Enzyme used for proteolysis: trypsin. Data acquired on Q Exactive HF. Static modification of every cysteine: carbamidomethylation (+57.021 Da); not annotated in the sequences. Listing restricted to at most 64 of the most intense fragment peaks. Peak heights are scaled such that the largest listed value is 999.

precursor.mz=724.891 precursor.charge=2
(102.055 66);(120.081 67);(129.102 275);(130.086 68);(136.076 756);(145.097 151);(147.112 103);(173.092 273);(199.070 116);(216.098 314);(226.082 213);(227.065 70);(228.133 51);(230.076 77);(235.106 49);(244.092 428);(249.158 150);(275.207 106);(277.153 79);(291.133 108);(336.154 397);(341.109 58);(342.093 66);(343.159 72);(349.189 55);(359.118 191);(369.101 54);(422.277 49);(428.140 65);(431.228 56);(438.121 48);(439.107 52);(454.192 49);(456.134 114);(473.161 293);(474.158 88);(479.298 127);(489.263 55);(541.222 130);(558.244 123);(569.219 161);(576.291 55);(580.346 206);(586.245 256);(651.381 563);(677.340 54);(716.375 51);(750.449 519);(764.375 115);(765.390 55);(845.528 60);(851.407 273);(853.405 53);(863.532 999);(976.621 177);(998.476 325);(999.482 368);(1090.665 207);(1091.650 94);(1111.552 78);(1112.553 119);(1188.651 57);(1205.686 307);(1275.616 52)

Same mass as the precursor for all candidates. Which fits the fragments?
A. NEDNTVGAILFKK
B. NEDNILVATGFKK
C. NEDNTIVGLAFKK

B, that is, NEDNILVATGFKK. Number of matched b and y ions: 9 for A, 15 for B and 9 for C.

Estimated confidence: secure, 99%
Assignments:
102.055 Imm-E
120.081 Imm-F
129.102 y1-H2O+
130.086 y1-NH3+
147.112 y1+
216.098 a2+
226.082 b2-H2O+
227.065 b2-NH3+
228.133 internal NI
230.076 internal DN
244.092 b2+
275.207 y2+
341.109 b3-H2O+
342.093 b3-NH3+
343.159 internal DNI
359.118 b3+
422.277 y3+
456.134 b4-NH3+
473.161 b4+
479.298 y4+
569.219 b5-NH3+
580.346 y5+
586.245 b5+
651.381 y6+
716.375 p-NH3++
750.449 y7+
845.528 y8-H2O+
863.532 y8+
976.621 y9+
1090.665 y10+
1188.651 y11-NH3+
1205.686 y11+
Apparently also in the isolation window: TAYLFSSTSNVEK, 2+, precursor 723.86. Ions: b2+ 173.092, b3+ 336.154, y4+ 489.263, y7+ 764.375, y8+ 851.407, y9+ 998.476